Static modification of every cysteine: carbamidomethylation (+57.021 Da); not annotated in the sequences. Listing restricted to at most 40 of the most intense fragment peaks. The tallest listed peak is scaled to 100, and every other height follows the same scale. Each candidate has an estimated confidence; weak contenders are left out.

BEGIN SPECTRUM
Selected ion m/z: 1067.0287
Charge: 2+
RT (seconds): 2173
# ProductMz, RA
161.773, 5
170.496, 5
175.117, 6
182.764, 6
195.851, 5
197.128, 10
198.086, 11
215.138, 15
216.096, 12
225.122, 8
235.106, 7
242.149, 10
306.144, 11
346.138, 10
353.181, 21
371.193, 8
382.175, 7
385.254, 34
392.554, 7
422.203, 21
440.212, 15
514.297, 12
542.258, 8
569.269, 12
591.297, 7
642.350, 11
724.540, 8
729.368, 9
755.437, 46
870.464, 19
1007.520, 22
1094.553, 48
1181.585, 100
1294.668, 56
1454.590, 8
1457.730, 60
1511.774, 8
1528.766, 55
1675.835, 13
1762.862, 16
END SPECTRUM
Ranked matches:
#1 ELQSFAYISSHDLQEPLR (prob. 99%)
Molecular formula: C95H145N25O31 | Calculated monoisotopic mass: 2132.0538 Da | Explained intensity: 85% | Backbone bonds with an ion: 14 of 17 | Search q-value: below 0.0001 | Observed mass: 2132.043 Da
Identified fragments:
  175.117 y1
  198.086 internal QS-H2O
  215.138 a2
  216.096 internal QS
  225.122 b2-H2O
  235.106 internal SF
  242.149 internal LQ
  306.144 internal SFA
  353.181 b3-H2O
  371.193 b3
  382.175 internal FAY
  385.254 y3
  440.212 b4-H2O
  514.297 y4
  591.297 y10++
  642.350 y5
  729.368 y12++
  755.437 y6
  870.464 y7
  1007.520 y8
  1094.553 y9
  1181.585 y10
  1294.668 y11
  1457.730 y12
  1528.766 y13
  1675.835 y14
  1762.862 y15

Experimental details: Sample species: Flavobacterium johnsoniae UW101. Protein digestion was performed with trypsin. Note that the instrument was Orbitrap Fusion Lumos.